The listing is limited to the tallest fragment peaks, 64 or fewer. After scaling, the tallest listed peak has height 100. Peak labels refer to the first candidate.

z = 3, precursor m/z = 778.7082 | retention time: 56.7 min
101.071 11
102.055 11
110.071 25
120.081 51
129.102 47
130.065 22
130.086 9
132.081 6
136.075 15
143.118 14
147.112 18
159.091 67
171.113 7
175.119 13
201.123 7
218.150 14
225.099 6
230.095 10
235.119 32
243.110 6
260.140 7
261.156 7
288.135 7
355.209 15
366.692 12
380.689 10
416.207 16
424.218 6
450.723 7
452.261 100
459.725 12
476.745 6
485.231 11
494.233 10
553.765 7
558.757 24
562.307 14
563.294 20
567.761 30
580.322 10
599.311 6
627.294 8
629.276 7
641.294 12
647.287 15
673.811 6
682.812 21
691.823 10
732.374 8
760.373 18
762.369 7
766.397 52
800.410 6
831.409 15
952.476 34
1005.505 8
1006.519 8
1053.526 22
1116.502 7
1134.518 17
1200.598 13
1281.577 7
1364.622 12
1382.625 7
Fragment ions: {"y1": 147.112, "y2": 218.150, "y3": 355.209, "y4": 452.261, "y5": 580.322, "y6": 766.397, "y7": 952.476, "y7++": 476.745, "y8": 1053.526, "y9": 1200.598, "b2": 171.113, "b6": 647.287, "b7": 760.373, "b7++": 380.689, "b8": 831.409, "b8++": 416.207, "b9++": 459.725, "b11": 1134.518, "b11++": 567.761, "b12": 1281.577, "b12++": 641.294, "b13": 1382.625, "b13++": 691.823, "y1-H2O": 129.102, "y1-NH3": 130.086, "y2-NH3": 201.123, "y5-NH3": 563.294, "b6-H2O": 629.276, "b9-H2O++": 450.723, "b10-H2O++": 494.233, "b11-H2O": 1116.502, "b11-H2O++": 558.757, "b13-H2O": 1364.622, "b13-H2O++": 682.812, "a2": 143.118, "a7": 732.374, "int(HS)": 225.099, "int(PH)": 235.119, "int(TW-CO)": 260.140, "int(TW)": 288.135, "immonium Q": 101.071, "immonium E": 102.055, "immonium H": 110.071, "immonium F": 120.081, "immonium W": 159.091}
Proposed sequence: GIDHSHLASSEFTWWQPHAK (prob. 0.99)
Modifications: none
Chemical formula: C107H148N30O30
Theoretical neutral mass: 2333.0978 Da
Precursor error: +2.1 ppm
Share of listed intensity explained: 83%
Bond coverage: 14 of 19
Protein's organism: Homo sapiens

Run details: Sampled organism(s): Homo sapiens. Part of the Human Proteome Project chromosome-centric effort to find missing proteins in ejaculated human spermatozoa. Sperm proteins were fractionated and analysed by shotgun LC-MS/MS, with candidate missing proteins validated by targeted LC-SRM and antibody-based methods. The protein sample was treated with trypsin for digestion. Precursor fragmentation: HCD.